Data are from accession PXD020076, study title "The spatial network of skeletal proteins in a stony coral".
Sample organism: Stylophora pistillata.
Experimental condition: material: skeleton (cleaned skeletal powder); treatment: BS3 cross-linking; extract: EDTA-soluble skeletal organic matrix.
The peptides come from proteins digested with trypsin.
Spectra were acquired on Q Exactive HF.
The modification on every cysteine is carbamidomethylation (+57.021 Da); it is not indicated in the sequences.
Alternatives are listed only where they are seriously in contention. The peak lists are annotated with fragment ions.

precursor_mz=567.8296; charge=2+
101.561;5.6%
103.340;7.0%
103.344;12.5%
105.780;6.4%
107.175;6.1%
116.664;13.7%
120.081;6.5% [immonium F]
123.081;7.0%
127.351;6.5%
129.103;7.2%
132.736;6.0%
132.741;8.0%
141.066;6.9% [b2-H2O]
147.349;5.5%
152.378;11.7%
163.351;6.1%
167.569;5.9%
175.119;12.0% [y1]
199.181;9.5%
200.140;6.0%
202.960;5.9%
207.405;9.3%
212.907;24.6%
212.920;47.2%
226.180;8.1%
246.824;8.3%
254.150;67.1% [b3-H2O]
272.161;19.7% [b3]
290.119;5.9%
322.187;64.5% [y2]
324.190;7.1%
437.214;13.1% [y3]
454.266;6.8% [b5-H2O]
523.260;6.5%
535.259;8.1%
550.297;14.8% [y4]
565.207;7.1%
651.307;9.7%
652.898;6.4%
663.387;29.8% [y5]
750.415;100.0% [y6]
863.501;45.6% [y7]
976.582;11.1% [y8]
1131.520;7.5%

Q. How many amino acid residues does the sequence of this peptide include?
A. Length: 10 residues.

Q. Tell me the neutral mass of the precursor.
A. Computed: 1133.645 Da. Method: (m/z − 1.00728) × 2.

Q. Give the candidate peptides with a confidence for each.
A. GTLLSLLDFR - 99%

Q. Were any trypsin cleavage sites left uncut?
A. There are none.

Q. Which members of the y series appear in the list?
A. y1, y2, y3, y4, y5, y6, y7 and y8.